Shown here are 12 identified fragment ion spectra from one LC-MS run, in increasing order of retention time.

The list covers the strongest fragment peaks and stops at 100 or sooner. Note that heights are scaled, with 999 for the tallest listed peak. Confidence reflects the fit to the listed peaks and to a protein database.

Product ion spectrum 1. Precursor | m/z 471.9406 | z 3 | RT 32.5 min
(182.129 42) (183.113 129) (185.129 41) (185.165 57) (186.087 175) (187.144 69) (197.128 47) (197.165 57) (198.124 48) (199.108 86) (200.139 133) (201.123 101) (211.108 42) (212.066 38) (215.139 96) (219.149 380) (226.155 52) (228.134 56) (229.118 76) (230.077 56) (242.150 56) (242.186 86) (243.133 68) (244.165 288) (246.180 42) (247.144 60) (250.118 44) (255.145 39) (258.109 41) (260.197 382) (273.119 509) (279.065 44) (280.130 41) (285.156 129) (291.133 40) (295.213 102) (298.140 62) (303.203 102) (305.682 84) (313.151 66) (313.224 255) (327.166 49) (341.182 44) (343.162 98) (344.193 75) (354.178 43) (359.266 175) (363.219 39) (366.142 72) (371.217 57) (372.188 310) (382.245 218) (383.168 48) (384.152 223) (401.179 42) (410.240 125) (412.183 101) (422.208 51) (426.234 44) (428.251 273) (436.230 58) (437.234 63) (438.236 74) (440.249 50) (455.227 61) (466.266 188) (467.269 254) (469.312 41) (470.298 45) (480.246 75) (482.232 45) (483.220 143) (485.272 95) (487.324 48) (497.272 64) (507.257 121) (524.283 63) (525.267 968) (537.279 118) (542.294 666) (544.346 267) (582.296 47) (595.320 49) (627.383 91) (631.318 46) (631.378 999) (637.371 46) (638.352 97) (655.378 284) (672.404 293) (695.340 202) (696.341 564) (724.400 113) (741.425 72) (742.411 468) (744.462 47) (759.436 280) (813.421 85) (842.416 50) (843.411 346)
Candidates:
#1 KAIDNLQSGQVLK [0.99]
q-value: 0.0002; Measured neutral mass: 1412.800 Da
Fragment matches: 182.129 = b2-H2O+, 183.113 = b2-NH3+, 185.129 = int(AI), 186.087 = int(GQ), 200.139 = b2+, 201.123 = int(ID-CO), 228.134 = int(NL), 229.118 = int(ID), 230.077 = int(DN), 242.150 = int(LQ), 242.186 = y2-H2O+, 244.165 = y4++, 260.197 = y2+, 273.119 = int(QSG), 285.156 = int(GQV), 295.213 = b3-H2O+, 313.224 = b3+, 343.162 = int(IDN), 359.266 = y3+, 371.217 = y7-H2O++, 372.188 = int(SGQV), 401.179 = int(QSGQ), 410.240 = b4-H2O+, 428.251 = b4+, 466.266 = p-NH3+++, 469.312 = y4-H2O+, 470.298 = y4-NH3+, 485.272 = y9-NH3++, 487.324 = y4+, 524.283 = b5-H2O+, 525.267 = b5-NH3+, 542.294 = b5+, 544.346 = y5+, 627.383 = a6+, 631.378 = y6+, 637.371 = b6-H2O+, 638.352 = b6-NH3+, 655.378 = b6+, 741.425 = y7-H2O+, 742.411 = y7-NH3+, 759.436 = y7+

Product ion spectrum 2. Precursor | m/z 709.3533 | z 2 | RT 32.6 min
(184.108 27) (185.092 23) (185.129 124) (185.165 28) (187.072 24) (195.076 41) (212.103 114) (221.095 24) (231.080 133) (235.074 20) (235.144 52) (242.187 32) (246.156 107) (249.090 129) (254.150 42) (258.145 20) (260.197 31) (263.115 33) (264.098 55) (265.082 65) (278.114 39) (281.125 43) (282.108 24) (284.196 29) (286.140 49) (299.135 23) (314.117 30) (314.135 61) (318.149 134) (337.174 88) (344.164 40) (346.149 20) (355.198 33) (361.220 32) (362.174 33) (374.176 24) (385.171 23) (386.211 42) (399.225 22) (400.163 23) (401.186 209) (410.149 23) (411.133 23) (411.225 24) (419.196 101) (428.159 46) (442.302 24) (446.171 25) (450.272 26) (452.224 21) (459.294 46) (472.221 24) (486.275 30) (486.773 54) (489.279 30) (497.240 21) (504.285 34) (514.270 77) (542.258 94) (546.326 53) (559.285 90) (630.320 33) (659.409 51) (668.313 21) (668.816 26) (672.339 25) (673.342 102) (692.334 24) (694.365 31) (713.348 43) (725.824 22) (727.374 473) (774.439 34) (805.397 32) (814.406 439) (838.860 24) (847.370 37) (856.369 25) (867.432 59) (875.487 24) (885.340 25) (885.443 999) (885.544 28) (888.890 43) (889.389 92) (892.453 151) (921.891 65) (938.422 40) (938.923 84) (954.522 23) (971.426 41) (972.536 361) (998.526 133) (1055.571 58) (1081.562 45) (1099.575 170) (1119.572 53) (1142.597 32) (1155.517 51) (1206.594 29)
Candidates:
#1 NPSM(ox)PTDLSGAALK [0.99]
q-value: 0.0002; Measured neutral mass: 1416.692 Da
Fragment matches: 184.108 = a2+, 195.076 = b2-NH3+, 212.103 = b2+, 242.187 = y2-H2O+, 260.197 = y2+, 281.125 = b3-H2O+, 282.108 = b3-NH3+, 299.135 = b3+, 428.159 = b4-H2O+, 446.171 = b4+, 459.294 = y5+, 486.773 = y10++, 546.326 = y6+, 659.409 = y7+, 774.439 = y8+, 875.487 = y9+, 954.522 = y10-H2O+, 972.536 = y10+, 1055.571 = y11-CH4SO+, 1119.572 = y11+, 1206.594 = y12+
Apparently also in the isolation window: GLM(ox)TIASPAPSEAR/2 at m/z 708.86, with 246.156 = y2+, 318.149 = b3+, 419.196 = b4+, 559.285 = y5+, 630.320 = y6+, 727.374 = y7+, 814.406 = y8+, 885.443 = y9+, 998.526 = y10+, 1099.575 = y11+

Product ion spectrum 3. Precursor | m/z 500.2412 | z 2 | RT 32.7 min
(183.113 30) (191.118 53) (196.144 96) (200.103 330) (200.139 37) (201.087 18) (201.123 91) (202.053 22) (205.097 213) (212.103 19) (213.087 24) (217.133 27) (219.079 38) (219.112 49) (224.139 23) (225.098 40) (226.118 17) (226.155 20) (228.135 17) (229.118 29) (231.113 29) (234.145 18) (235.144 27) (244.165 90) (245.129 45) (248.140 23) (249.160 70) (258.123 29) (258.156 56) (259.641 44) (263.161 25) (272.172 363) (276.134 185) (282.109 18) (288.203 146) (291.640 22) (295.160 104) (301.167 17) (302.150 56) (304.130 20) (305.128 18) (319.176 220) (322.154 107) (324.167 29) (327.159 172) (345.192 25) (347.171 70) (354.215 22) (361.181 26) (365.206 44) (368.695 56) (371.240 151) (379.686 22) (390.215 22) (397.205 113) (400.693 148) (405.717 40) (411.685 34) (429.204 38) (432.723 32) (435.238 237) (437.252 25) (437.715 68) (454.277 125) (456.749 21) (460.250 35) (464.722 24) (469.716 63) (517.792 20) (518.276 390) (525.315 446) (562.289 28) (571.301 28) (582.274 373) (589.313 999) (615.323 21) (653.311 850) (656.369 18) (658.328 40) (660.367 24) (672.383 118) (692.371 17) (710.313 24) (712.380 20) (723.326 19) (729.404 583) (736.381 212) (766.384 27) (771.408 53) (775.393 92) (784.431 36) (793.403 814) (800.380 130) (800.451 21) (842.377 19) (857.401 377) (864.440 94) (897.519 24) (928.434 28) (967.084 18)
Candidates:
#1 AAGFAM(ox)LM(ox)R [0.99]
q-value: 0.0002; Measured neutral mass: 998.468 Da
Fragment matches: 200.103 = b3+, 258.156 = y2-CH4SO+, 259.641 = y4-CH4SO++, 276.134 = int(AGF), 291.640 = y4++, 295.160 = y5-CH4SO++, 305.128 = y2-NH3+, 319.176 = a4+, 322.154 = y2+, 327.159 = y5++, 347.171 = b4+, 368.695 = y6-CH4SO++, 371.240 = y3-CH4SO+, 397.205 = y7-CH4SO++, 400.693 = y6++, 429.204 = y7++, 432.723 = y8-CH4SO++, 435.238 = y3+, 464.722 = y8++, 518.276 = y4-CH4SO+, 582.274 = y4+, 589.313 = y5-CH4SO+, 653.311 = y5+, 736.381 = y6-CH4SO+, 793.403 = y7-CH4SO+, 800.380 = y6+, 857.401 = y7+, 864.440 = y8-CH4SO+, 928.434 = y8+

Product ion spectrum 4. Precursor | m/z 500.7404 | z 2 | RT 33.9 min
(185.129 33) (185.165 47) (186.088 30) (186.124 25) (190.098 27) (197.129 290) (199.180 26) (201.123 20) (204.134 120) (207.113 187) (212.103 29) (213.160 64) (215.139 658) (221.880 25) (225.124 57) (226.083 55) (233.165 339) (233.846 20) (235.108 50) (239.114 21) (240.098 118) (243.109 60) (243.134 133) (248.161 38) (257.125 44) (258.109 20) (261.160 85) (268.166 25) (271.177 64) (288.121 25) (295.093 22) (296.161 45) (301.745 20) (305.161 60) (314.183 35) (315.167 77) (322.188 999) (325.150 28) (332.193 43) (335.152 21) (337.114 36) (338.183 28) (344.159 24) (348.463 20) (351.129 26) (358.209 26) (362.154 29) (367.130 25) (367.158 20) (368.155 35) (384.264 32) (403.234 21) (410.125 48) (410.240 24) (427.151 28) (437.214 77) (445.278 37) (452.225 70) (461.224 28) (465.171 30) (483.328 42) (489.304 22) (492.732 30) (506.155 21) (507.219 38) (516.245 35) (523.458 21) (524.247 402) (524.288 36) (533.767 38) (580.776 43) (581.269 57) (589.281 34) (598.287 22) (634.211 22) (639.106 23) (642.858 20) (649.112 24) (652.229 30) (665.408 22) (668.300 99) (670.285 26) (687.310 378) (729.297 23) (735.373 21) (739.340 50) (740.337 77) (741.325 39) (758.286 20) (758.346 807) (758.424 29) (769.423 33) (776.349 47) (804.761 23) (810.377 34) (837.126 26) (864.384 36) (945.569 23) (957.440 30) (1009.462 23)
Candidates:
#1 EIAYSDFR [0.99]
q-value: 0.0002; Measured neutral mass: 999.466 Da
Fragment matches: 185.129 = int(IA), 207.113 = int(AY-CO), 215.139 = a2+, 225.124 = b2-H2O+, 235.108 = int(AY), 243.134 = b2+, 296.161 = b3-H2O+, 305.161 = y2-NH3+, 322.188 = y2+, 335.152 = y5-H2O++, 344.159 = y5++, 437.214 = y3+, 507.219 = y4-NH3+, 524.247 = y4+, 670.285 = y5-NH3+, 687.310 = y5+, 740.337 = y6-H2O+, 741.325 = y6-NH3+, 758.346 = y6+
Apparently also in the isolation window: NADKLFAASENYR/3 at m/z 500.25, with 186.088 = b2+, 338.183 = y2+, 452.225 = y3+, 581.269 = y4+, 668.300 = y5+, 739.340 = y6+, 810.377 = y7+, 957.440 = y8+

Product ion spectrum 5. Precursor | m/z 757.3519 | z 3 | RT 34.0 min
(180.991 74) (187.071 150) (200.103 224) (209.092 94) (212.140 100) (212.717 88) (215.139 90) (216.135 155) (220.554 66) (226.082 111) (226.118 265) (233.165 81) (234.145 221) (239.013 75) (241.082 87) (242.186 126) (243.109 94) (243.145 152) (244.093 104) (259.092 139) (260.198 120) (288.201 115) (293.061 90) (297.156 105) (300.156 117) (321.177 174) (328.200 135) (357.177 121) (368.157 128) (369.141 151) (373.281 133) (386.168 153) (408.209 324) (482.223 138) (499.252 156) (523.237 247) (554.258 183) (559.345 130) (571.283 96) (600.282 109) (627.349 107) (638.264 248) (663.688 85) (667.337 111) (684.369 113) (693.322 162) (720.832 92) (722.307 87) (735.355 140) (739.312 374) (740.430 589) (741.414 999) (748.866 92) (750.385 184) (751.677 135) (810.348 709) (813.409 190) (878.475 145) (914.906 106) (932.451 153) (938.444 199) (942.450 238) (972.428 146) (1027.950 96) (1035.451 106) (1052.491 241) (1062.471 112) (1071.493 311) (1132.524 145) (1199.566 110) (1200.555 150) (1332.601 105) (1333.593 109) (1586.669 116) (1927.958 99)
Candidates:
#1 KAQNEIEEEFNKATDDSSSK [0.99]
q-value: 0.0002; Measured neutral mass: 2269.034 Da
Fragment matches: 200.103 = int(AQ), 216.135 = y2-H2O+, 226.082 = int(NE-H2O), 234.145 = y2+, 241.082 = int(EE-H2O), 243.109 = int(QN), 243.145 = int(NK), 244.093 = int(NE), 259.092 = int(EE), 321.177 = y3+, 328.200 = b3+, 357.177 = int(NEI), 408.209 = y4+, 523.237 = y5+, 554.258 = b5-NH3+, 571.283 = b5+, 600.282 = y11++, 638.264 = y6+, 667.337 = b6-NH3+, 684.369 = b6+, 739.312 = y7+, 751.677 = p-NH3+++, 810.348 = y8+, 813.409 = b7+, 914.906 = y16++, 938.444 = y9+, 942.450 = b8+, 1035.451 = y10-NH3+, 1052.491 = y10+, 1062.471 = b19++, 1071.493 = b9+, 1199.566 = y11+, 1200.555 = b10-H2O+, 1332.601 = b11+, 1333.593 = b11+ isotope, 1586.669 = y14+

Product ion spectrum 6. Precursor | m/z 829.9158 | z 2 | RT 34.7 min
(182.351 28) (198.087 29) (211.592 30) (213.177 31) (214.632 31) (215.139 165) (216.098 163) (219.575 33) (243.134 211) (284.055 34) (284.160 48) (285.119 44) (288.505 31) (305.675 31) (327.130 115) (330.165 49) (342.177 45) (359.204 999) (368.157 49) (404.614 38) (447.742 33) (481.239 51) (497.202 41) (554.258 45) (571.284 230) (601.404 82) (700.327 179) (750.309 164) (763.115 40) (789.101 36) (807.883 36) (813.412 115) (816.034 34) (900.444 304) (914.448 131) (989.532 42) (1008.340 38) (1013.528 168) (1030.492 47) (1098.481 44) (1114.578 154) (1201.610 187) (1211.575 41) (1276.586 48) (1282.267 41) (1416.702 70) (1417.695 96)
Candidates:
#1 IESQSTLSIEPDPSR [0.99]
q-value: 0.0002; Measured neutral mass: 1657.817 Da
Fragment matches: 198.087 = int(SQ-H2O), 215.139 = a2+, 216.098 = int(SQ), 243.134 = b2+, 330.165 = b3+, 342.177 = y3-NH3+, 359.204 = y3+, 554.258 = y5-NH3+, 571.284 = y5+, 700.327 = y6+, 813.412 = y7+, 900.444 = y8+, 1013.528 = y9+, 1114.578 = y10+, 1201.610 = y11+, 1416.702 = y13+, 1417.695 = y13+ isotope

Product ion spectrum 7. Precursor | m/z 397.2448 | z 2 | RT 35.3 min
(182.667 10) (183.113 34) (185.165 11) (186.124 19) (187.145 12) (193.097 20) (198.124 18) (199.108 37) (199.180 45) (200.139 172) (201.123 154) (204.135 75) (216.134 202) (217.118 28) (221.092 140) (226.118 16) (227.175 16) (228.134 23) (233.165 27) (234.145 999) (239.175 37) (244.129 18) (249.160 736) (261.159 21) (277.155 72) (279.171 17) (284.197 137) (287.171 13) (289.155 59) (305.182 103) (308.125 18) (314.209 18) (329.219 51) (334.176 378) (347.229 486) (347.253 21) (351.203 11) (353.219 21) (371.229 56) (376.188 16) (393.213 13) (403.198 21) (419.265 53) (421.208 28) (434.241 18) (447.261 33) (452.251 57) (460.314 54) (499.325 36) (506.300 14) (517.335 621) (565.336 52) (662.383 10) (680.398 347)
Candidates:
#1 LYGIISK [0.99]
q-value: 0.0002; Measured neutral mass: 792.475 Da
Fragment matches: 183.113 = int(IS-H2O), 193.097 = int(YG-CO), 199.180 = int(II-CO), 201.123 = int(IS), 216.134 = y2-H2O+, 217.118 = y2-NH3+, 221.092 = int(YG), 227.175 = int(II), 234.145 = y2+, 249.160 = a2+, 277.155 = b2+, 284.197 = int(GII), 314.209 = int(IIS), 329.219 = y3-H2O+, 334.176 = b3+, 347.229 = y3+, 371.229 = int(GIIS), 419.265 = a4+, 447.261 = b4+, 460.314 = y4+, 499.325 = y5-H2O+, 517.335 = y5+, 662.383 = y6-H2O+, 680.398 = y6+

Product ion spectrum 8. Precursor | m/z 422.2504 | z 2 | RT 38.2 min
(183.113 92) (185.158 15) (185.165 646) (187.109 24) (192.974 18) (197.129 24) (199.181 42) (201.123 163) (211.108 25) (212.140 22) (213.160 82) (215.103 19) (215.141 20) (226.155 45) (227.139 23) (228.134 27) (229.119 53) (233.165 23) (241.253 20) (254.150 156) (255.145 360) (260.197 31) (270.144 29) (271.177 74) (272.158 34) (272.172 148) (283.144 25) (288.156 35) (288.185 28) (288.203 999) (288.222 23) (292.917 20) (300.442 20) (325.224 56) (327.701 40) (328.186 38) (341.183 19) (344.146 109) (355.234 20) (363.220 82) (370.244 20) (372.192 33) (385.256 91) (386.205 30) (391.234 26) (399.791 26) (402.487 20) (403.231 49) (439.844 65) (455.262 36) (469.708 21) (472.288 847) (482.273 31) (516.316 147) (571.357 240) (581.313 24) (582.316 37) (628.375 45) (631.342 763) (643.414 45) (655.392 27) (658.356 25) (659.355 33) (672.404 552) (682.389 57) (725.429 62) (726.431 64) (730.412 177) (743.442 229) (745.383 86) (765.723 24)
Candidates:
#1 LVDIDLR [0.99]
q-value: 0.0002; Measured neutral mass: 842.486 Da
Fragment matches: 185.165 = a2+, 213.160 = b2+, 271.177 = y2-NH3+, 288.203 = y2+, 328.186 = b3+, 344.146 = int(DID), 386.205 = y3-NH3+, 403.231 = y3+, 516.316 = y4+, 631.342 = y5+, 730.412 = y6+

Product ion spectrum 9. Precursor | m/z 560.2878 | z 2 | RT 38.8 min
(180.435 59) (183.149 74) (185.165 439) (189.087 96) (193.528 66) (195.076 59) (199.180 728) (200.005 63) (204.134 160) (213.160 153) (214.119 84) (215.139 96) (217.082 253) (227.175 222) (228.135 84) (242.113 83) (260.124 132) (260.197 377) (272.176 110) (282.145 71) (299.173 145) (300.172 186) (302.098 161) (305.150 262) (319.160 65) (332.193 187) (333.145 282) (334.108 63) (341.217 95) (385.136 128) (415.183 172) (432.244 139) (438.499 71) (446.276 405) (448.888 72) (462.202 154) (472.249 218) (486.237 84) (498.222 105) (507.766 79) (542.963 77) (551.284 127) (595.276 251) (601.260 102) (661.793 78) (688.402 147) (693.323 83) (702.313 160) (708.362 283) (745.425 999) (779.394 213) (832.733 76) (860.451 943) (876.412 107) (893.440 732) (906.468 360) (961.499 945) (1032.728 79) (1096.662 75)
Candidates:
#1 SATDGELWLK [0.99]
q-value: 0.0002; Measured neutral mass: 1118.561 Da
Fragment matches: 242.113 = b3-H2O+, 260.124 = b3+, 260.197 = y2+, 302.098 = int(DGE), 415.183 = int(DGEL), 446.276 = y3+, 472.249 = y8-H2O++, 486.237 = int(GELW), 507.766 = y9-H2O++, 551.284 = p-H2O++, 688.402 = y5+, 745.425 = y6+, 860.451 = y7+, 961.499 = y8+

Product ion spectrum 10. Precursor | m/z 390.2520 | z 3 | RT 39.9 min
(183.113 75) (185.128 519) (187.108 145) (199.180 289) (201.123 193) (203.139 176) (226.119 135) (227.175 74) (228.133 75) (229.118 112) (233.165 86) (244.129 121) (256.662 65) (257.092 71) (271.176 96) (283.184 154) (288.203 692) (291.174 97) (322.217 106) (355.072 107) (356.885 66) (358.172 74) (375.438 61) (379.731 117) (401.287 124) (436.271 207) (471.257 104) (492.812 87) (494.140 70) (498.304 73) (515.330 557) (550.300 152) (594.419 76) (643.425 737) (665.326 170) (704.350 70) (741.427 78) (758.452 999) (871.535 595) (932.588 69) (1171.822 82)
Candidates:
#1 IAIIDKNILR [0.99]
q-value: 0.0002; Measured neutral mass: 1167.734 Da
Fragment matches: 185.128 = b2+, 199.180 = int(II-CO), 201.123 = int(ID-CO), 227.175 = int(II), 228.133 = int(NI), 229.118 = int(ID), 244.129 = int(DK), 271.176 = y2-NH3+, 288.203 = y2+, 322.217 = y5++, 358.172 = int(DKN), 379.731 = y6++, 401.287 = y3+, 436.271 = y7++, 471.257 = int(IDKN), 492.812 = y8++, 498.304 = y4-NH3+, 515.330 = y4+, 643.425 = y5+, 741.427 = y6-NH3+, 758.452 = y6+, 871.535 = y7+

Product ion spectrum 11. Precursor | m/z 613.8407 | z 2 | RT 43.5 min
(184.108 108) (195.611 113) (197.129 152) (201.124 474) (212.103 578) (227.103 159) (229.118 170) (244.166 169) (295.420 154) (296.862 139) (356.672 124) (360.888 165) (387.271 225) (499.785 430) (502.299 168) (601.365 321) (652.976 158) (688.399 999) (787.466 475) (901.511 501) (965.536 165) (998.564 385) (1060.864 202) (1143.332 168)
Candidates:
#1 DLPNVSVDVLR [0.99]
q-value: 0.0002; Measured neutral mass: 1225.667 Da
Fragment matches: 184.108 = int(PN-CO), 201.124 = a2+, 212.103 = int(PN), 229.118 = b2+, 387.271 = y3+, 499.785 = y9++, 502.299 = y4+, 601.365 = y5+, 688.399 = y6+, 787.466 = y7+, 901.511 = y8+, 998.564 = y9+

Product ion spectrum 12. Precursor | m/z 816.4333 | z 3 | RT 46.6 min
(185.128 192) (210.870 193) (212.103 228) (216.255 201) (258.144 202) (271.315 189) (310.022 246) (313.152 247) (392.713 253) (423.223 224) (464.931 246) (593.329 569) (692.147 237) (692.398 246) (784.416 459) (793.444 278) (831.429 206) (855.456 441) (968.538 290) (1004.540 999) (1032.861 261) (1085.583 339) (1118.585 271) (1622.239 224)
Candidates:
#1 AKLDGEVAALM(ox)LTNPNTVGIFEK [0.90]
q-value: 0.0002; Measured neutral mass: 2446.278 Da
Fragment matches: 185.128 = int(AL), 212.103 = int(NP), 258.144 = y2-H2O+, 313.152 = int(TNP), 392.713 = b8++, 423.223 = y3+, 593.329 = y5+, 692.398 = y6+, 784.416 = b8+, 793.444 = y7+, 855.456 = b9+, 968.538 = b10+, 1004.540 = y9+, 1118.585 = y10+

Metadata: The material is from Chlorobaculum tepidum TLS. Sample details: material: extracellular sulfur globules; time: 20 hours post incubation. The protein sample was treated with trypsin for digestion. Fragment ions were generated by HCD.